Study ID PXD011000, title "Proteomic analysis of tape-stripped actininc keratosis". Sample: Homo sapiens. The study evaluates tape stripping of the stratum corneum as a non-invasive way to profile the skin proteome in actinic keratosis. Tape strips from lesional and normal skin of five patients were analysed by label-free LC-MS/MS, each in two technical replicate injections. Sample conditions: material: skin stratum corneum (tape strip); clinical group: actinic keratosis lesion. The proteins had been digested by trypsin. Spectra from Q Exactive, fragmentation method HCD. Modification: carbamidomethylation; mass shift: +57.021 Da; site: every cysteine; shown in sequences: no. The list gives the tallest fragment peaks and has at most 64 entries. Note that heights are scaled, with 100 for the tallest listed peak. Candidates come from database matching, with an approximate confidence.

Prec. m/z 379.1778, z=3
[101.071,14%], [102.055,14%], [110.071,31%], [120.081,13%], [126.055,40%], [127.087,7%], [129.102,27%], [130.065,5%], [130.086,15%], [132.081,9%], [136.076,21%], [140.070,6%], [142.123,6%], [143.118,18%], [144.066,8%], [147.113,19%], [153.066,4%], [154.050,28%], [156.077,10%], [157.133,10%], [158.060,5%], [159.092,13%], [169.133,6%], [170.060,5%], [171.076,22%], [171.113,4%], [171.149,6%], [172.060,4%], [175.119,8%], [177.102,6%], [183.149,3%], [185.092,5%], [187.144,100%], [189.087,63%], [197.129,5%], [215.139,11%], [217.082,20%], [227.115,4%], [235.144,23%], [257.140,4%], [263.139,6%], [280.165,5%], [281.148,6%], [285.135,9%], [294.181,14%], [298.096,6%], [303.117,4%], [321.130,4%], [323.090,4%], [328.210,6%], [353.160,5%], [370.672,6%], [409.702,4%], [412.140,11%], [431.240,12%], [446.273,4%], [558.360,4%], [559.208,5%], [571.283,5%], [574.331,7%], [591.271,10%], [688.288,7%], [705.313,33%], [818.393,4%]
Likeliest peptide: SETINCHFK
Probability correct: 0.99
Molecular formula: C48H74N14O16S
Theoretical neutral mass: 1134.5128 Da
Precursor mass error: -1.1 ppm
Bonds covered: 7 of 8
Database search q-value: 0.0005
Protein match: Serpin B7 (SERPINB7, O75635)
Protein positions: 188-196
Organism: Homo sapiens
Neutral mass: 1134.512 Da
Order taken from the database: S1-E2
Ion assignments:
  147.113 y1
  294.181 y2
  431.240 y3
  591.271 y4
  705.313 y5
  353.160 y5++
  818.393 y6
  409.702 y6++
  217.082 b2
  129.102 y1-H2O
  130.086 y1-NH3
  688.288 y5-NH3
  189.087 a2
  412.140 NCH internal
  559.208 NCHF internal
  102.055 immonium E
  110.071 immonium H
  120.081 immonium F